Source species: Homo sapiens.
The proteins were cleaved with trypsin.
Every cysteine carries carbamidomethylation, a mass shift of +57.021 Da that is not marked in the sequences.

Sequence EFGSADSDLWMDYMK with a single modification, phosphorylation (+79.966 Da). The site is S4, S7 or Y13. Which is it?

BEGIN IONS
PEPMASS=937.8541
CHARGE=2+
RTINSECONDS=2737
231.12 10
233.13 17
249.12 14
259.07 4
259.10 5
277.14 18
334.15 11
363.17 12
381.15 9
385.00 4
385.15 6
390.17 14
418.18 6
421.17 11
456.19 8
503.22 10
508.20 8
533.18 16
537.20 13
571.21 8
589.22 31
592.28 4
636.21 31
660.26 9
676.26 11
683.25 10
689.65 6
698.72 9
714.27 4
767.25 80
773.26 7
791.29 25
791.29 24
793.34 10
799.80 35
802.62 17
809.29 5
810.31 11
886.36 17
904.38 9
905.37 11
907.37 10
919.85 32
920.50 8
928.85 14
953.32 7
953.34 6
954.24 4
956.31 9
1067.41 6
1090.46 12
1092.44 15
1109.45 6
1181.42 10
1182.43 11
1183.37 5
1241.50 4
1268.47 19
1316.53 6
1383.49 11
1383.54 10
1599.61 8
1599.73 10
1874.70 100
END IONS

Assigned site Y13: EFGSADSDLWMDY[+79.9663]MK. For y4 at 636.21, y5 at 767.25 and y8 at 1181.42, Y13 gives a match and placement on S7 gives none. Supporting ion data: y4 at 636.21, y5 at 767.25 and y9 at 1268.47. Fit: Y13, not S4.

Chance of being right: 99%
Marked peaks: 249.12 a2 | 259.10 b2-H2O | 363.17 int(FGSA) | 421.17 b4 | 589.22 b6-H2O | 636.21 y4 | 676.26 b7-H2O | 683.25 y10-H2O^2+ | 767.25 y5 | 791.29 b8-H2O | 799.80 y13^2+ | 809.29 b8 | 904.38 b9-H2O | 928.85 precursor-H2O^2+ | 953.34 y6 | 1090.46 b10-H2O | 1181.42 y8 | 1182.43 y8 isotope | 1268.47 y9 | 1383.49 y10 | 1874.70 precursor